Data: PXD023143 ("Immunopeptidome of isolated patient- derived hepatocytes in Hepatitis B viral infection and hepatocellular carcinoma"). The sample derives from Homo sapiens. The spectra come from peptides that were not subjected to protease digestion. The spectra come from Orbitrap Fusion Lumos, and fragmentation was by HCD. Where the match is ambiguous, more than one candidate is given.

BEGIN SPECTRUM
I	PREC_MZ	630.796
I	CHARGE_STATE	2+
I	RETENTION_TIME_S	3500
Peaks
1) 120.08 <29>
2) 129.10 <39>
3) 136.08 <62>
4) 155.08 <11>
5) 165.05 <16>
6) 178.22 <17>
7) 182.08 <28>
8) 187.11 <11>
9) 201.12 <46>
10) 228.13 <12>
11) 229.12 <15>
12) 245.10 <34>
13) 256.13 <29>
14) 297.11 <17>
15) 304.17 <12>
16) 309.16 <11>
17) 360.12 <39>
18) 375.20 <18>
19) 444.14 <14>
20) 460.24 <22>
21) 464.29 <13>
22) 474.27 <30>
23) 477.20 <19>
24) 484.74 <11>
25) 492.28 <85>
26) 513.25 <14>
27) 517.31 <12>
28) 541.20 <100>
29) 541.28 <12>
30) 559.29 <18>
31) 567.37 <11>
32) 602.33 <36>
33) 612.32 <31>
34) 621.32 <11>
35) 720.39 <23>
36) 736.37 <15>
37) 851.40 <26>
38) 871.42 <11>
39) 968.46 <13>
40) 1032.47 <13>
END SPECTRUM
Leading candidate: EVPPPTVPM(ox)DY (confidence 0.99)
PTMs: oxidation on M9 | Formula: C57H85N11O19S | Theoretical neutral mass: 1259.5744 Da | Intensity explained: 49% | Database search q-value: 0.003 | Protein match: ATP-citrate synthase (ACLY, P53396)
Identified fragments: y4 541.20; internal PPPTV 492.28; imm. Y 136.08; a2 201.12; internal PM(ox)D 360.12; y1 182.08; b7 720.39; y4-CH4SO 477.20; y2 297.11; b2 229.12; y3 444.14; y9 1032.47; b6 621.32; y8-CH4SO 871.42